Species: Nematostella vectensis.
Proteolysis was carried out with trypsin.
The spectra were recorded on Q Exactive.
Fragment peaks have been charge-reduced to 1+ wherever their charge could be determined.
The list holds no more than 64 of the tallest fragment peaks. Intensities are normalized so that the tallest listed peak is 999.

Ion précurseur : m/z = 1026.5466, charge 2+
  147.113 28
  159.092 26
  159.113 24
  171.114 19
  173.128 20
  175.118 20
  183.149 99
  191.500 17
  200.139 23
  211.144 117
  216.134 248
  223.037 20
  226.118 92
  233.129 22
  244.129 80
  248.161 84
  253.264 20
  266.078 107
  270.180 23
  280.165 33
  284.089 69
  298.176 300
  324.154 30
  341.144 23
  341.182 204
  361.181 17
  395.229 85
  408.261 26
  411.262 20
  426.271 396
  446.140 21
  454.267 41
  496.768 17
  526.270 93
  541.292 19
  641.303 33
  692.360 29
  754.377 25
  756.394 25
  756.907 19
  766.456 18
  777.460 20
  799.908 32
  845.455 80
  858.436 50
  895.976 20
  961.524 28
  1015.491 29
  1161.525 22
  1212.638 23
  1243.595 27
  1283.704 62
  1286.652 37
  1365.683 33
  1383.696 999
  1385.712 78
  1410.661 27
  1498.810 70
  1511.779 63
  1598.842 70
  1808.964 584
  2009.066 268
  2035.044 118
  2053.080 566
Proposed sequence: [+43.0058]-SLPLSKPASINFIDMFTK, probability 90%
Chemical formula: C94H150N22O27S
Calculated monoisotopic mass: 2051.0761 Da
Precursor error: +1.2 ppm
Cleavages seen: 14 of 17
Source protein: BRO1 domain-containing protein (NEMVEDRAFT_v1g181204, A7RRP2)
Location: 340-357
Organism: Nematostella vectensis
Peak annotations:
  147.113 28 = y1
  159.092 26 = ?
  159.113 24 = ?
  171.114 19 = ?
  173.128 20 = ?
  175.118 20 = ?
  183.149 99 = int LP-CO
  191.500 17 = ?
  200.139 23 = ?
  211.144 117 = int LP
  216.134 248 = a2
  223.037 20 = ?
  226.118 92 = b2-H2O
  233.129 22 = ?
  244.129 80 = b2
  248.161 84 = y2
  253.264 20 = ?
  266.078 107 = ?
  270.180 23 = ?
  280.165 33 = int PLS-H2O
  284.089 69 = ?
  298.176 300 = int PLS
  324.154 30 = ?
  341.144 23 = ?
  341.182 204 = b3
  361.181 17 = ?
  395.229 85 = y3
  408.261 26 = ?
  411.262 20 = int LPLS
  426.271 396 = a4
  446.140 21 = ?
  454.267 41 = b4
  496.768 17 = ?
  526.270 93 = y4
  541.292 19 = b5
  641.303 33 = y5
  692.360 29 = y12 2+
  754.377 25 = y6
  756.394 25 = y13 2+
  756.907 19 = ?
  766.456 18 = b7
  777.460 20 = ?
  799.908 32 = y14 2+
  845.455 80 = ?
  858.436 50 = ?
  895.976 20 = y16-H2O 2+
  961.524 28 = y17 2+
  1015.491 29 = y8
  1161.525 22 = ?
  1212.638 23 = ?
  1243.595 27 = ?
  1283.704 62 = ?
  1286.652 37 = y11
  1365.683 33 = y12-H2O
  1383.696 999 = y12
  1385.712 78 = ?
  1410.661 27 = ?
  1498.810 70 = ?
  1511.779 63 = y13
  1598.842 70 = y14
  1808.964 584 = y16
  2009.066 268 = ?
  2035.044 118 = ?
  2053.080 566 = ?